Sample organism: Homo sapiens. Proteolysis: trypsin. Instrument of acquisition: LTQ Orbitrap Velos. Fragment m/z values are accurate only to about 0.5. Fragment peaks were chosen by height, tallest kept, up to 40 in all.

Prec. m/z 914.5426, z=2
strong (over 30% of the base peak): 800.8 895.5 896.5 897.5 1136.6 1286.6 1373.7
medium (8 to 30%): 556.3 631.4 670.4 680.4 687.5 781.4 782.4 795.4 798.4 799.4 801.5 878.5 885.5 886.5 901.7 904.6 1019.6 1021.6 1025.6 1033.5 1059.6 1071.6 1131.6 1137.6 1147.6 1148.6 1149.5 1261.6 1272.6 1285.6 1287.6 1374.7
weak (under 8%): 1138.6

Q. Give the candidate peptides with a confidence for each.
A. NINITK(+8.01)DLLDLLVEAK(+8.01) (prob. 99%)

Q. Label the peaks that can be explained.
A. 556.3 (b5); 631.4 (b11^2); 680.4 (y6); 687.5 (y12^2); 795.4 (y7); 800.8 (y14^2); 1021.6 (y9); 1033.5 (b9); 1131.6 (b10-17); 1136.6 (y10); 1137.6 (y10 iso1); 1148.6 (b10); 1149.5 (b10 iso1); 1261.6 (b11); 1272.6 (y11); 1373.7 (y12)

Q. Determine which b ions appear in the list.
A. b5, b9, b10 and b11.

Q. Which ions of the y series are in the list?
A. y6, y7, y9, y10, y11, y12 and y14.

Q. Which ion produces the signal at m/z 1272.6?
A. At m/z 1272.6 the ion is y11, which denotes the last 11 residues (KDLLDLLVEAK), charge 1+.

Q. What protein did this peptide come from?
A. ATP-dependent RNA helicase DDX3X (DDX3X, O00571), residues 549 to 564.